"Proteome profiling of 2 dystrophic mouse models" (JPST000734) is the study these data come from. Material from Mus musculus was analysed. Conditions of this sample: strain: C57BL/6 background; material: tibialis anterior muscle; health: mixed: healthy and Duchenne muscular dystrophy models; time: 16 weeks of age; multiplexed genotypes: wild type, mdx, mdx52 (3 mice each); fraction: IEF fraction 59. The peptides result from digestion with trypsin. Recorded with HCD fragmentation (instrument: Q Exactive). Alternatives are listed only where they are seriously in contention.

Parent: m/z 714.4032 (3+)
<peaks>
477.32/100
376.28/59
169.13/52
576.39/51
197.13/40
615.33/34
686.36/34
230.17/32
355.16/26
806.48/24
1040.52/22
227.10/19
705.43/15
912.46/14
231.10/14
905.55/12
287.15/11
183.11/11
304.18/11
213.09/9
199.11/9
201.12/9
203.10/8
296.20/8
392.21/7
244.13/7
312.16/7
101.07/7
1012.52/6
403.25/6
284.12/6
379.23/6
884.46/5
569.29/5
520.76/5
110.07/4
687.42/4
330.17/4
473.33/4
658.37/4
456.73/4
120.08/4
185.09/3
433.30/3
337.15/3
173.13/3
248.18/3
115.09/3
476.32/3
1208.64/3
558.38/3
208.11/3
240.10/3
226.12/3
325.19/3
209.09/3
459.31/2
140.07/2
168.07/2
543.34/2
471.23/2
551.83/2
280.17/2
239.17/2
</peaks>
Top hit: FRVPDAPEQPVVTEVTK[TMT6plex]
Estimated probability: 0.90
Calculated mass: 2140.1731 Da; Precursor error: +6.8 ppm; Matched intensity: 93%; Bonds covered: 14 of 16; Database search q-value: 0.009; Order not fixed by the main ion series: F1-R2, P4-D5
Fragment assignments: y1 +K[TMT6plex] at 376.28; y2 +T at 477.32; y2++ at 239.17; y3 +V at 576.39; y4 +E at 705.43; y5 +T at 806.48; y6 +V at 905.55; b2 +FR at 304.18; b3 +V at 403.25; b5 +PD at 615.33; b6 +A at 686.36; b7++ +P at 392.21; b8 +E at 912.46; b8++ at 456.73; b9 +Q at 1040.52; b9++ at 520.76; b10++ +P at 569.29; y2-H2O at 459.31; y3-H2O at 558.38; y4-H2O at 687.42; b2-NH3 at 287.15; a6 at 658.37; a8 at 884.46; a9 at 1012.52; int VP-CO at 169.13; int VT-CO at 173.13; int VT-H2O at 183.11; int PD-CO at 185.09; int VP at 197.13; int PE-CO at 199.11; int VT at 201.12; int TE-CO at 203.10; int PE-H2O at 209.09; int PD at 213.09; int QP at 226.12; int PE at 227.10; int TE at 231.10; int PDA at 284.12; int PVV at 296.20; int VPD at 312.16; int QPV at 325.19; int VTE at 330.17; int PEQ-H2O at 337.15; int PEQ at 355.16; imm. Q at 101.07; imm. F at 120.08; intact tag at 230.17